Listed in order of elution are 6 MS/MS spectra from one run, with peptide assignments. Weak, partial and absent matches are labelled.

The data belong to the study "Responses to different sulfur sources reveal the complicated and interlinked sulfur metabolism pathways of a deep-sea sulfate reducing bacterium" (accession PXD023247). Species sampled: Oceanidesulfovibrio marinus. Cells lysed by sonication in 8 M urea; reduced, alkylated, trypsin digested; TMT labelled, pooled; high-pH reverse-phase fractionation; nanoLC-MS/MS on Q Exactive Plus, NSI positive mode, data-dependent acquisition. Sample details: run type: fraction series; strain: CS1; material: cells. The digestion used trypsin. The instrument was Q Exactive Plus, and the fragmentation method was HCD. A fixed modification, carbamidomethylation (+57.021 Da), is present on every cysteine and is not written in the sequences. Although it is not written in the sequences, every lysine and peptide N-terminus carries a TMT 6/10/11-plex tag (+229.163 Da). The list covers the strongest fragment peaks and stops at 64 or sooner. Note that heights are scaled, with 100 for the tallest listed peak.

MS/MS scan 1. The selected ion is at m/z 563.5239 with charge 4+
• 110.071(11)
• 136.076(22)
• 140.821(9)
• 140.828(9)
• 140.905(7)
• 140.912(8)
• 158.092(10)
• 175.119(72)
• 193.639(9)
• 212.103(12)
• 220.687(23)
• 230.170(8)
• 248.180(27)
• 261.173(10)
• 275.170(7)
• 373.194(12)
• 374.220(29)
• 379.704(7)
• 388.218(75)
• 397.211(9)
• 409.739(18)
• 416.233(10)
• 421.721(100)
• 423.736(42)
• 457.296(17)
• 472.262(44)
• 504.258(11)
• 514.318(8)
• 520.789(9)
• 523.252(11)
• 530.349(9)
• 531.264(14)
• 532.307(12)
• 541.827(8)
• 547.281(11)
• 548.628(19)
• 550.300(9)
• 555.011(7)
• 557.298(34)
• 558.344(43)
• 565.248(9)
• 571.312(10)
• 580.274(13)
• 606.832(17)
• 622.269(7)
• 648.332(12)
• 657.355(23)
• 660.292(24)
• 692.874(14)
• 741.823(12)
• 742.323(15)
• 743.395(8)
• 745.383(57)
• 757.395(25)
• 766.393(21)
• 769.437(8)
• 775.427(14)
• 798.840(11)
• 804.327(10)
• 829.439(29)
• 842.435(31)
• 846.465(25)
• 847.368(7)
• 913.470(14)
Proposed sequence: unidentified
Some peaks fit a peptide that may have been co-isolated: RYPEAPPTATAER (3+, m/z 563.30): y1 175.119, y5 547.281, y6 648.332, y7 745.383, b4 775.427, y8 842.435, b5 846.465, y9 913.470

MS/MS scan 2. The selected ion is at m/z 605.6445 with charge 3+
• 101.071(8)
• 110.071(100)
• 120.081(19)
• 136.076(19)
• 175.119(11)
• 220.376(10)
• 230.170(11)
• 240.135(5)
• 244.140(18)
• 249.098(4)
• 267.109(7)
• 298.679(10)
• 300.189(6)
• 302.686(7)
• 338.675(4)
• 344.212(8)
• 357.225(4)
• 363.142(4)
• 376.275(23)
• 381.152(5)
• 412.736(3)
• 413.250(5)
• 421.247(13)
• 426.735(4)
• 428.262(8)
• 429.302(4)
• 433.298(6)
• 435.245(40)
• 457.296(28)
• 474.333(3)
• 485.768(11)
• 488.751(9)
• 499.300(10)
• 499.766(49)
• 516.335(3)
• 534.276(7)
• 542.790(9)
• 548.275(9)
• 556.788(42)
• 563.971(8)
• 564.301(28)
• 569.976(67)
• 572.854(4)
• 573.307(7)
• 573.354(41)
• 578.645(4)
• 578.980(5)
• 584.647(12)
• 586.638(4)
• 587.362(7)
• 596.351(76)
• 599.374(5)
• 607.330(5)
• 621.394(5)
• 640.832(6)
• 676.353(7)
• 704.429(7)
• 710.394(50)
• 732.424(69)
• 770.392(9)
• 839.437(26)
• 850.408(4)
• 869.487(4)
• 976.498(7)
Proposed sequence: no peptide assigned

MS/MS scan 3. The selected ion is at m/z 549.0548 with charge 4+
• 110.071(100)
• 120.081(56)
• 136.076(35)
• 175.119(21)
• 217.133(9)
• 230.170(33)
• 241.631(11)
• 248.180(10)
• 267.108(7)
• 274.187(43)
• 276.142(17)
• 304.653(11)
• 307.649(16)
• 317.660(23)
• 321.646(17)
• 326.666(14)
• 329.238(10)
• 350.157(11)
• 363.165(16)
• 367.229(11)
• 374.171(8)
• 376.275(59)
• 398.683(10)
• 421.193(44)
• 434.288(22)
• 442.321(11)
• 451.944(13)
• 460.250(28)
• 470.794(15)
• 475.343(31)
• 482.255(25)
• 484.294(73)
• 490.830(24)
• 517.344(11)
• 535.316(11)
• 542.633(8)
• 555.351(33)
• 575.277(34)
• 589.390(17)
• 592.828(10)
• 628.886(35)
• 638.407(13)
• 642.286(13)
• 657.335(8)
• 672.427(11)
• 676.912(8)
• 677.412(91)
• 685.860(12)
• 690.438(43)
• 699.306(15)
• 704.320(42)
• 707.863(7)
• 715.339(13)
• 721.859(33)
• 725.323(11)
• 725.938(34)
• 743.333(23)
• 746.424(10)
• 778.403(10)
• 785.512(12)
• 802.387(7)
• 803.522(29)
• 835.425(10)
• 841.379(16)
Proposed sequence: no reliable match

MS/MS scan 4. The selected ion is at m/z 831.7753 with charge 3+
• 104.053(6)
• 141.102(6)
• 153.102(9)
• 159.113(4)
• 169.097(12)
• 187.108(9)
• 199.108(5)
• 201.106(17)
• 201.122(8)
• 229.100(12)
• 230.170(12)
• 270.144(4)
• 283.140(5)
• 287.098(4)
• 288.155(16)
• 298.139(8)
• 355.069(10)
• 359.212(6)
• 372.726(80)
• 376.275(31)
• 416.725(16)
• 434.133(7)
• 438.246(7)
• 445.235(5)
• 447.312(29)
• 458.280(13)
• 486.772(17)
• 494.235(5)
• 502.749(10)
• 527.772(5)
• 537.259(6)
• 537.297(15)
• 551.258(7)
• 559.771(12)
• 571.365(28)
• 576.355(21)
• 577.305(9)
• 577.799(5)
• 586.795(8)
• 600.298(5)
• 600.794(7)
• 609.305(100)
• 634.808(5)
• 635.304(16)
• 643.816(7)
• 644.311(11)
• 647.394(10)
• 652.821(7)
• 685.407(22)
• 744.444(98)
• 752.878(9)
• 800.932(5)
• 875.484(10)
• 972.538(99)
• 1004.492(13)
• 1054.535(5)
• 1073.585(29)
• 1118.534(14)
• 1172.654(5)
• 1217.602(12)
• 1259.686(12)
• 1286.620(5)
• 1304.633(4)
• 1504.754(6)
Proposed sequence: no confident match

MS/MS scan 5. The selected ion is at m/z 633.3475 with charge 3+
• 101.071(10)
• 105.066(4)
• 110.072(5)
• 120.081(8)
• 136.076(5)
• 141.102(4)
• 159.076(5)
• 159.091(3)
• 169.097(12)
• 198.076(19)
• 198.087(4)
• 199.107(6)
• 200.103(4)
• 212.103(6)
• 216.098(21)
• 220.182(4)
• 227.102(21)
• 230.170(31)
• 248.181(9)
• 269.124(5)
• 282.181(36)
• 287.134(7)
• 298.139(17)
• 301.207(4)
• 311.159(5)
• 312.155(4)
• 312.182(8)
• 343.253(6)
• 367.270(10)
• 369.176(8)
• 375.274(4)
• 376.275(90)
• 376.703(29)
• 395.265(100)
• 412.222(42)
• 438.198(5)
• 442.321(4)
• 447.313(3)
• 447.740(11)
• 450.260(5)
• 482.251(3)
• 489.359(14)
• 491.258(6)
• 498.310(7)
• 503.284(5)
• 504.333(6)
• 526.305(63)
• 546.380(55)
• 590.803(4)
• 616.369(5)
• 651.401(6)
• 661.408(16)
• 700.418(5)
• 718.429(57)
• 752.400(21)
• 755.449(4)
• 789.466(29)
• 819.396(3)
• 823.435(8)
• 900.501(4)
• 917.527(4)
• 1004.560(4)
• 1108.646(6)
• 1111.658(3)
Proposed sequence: no confident match

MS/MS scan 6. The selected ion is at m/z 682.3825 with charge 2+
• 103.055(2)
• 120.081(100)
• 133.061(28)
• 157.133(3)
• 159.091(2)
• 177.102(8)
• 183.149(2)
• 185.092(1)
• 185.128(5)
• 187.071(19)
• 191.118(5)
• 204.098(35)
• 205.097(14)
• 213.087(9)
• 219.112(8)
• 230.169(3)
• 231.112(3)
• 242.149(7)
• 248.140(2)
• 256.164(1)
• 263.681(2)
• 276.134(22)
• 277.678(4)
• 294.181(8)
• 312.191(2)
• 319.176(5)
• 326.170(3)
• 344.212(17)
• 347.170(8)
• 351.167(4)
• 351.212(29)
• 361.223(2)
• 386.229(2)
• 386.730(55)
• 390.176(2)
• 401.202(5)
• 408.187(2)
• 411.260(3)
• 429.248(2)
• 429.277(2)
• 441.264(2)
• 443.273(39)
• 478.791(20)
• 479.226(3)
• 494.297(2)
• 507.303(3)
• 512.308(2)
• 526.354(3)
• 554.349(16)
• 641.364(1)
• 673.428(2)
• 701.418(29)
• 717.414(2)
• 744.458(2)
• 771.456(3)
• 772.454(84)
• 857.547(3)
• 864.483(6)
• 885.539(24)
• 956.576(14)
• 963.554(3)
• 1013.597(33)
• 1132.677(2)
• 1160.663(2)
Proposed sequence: no confident match